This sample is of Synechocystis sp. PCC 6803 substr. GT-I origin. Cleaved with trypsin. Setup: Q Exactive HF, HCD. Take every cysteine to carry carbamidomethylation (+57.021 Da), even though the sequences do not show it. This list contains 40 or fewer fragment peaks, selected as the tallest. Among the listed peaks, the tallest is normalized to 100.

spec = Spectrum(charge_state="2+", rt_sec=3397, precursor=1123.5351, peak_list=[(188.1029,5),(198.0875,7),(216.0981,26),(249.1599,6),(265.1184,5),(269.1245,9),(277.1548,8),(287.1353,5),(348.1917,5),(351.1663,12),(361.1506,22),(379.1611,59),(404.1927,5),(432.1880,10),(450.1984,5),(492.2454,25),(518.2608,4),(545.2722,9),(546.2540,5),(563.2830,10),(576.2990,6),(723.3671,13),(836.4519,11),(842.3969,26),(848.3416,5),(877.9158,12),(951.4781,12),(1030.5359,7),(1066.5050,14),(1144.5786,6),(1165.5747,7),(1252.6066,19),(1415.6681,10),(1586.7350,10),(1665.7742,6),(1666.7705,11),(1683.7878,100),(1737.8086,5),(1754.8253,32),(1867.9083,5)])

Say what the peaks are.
[(576.30, "y5"), (723.37, "y6"), (836.45, "y7"), (951.48, "y8"), (1066.51, "y9"), (1165.57, "y10"), (1252.61, "y11"), (1415.67, "y12"), (1586.74, "y14"), (1683.79, "y15"), (842.40, "y15 2+"), (1754.83, "y16"), (877.92, "y16 2+"), (1867.91, "y17"), (216.10, "b2"), (379.16, "b3"), (492.25, "b4"), (563.28, "b5"), (1665.77, "y15-H2O"), (1666.77, "y15-NH3"), (1737.81, "y16-NH3"), (198.09, "b2-H2O"), (361.15, "b3-H2O"), (545.27, "b5-H2O"), (546.25, "b5-NH3"), (188.10, "a2"), (351.17, "a3"), (249.16, "internal YI-CO"), (265.12, "internal TY"), (269.12, "internal PGN"), (277.15, "internal YI"), (348.19, "internal YIA"), (432.19, "internal PGNY")]

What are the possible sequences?
NTYIAPGNYSVDDIFNSVEK
Estimated probability: 99%
Next best: -

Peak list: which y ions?
y5, y6, y7, y8, y9, y10, y11, y12, y14, y15, y16 and y17.

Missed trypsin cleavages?
No missed cleavages.

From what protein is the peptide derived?
Metalloprotease slr1322 (slr1322, P74002), residues 377 to 396.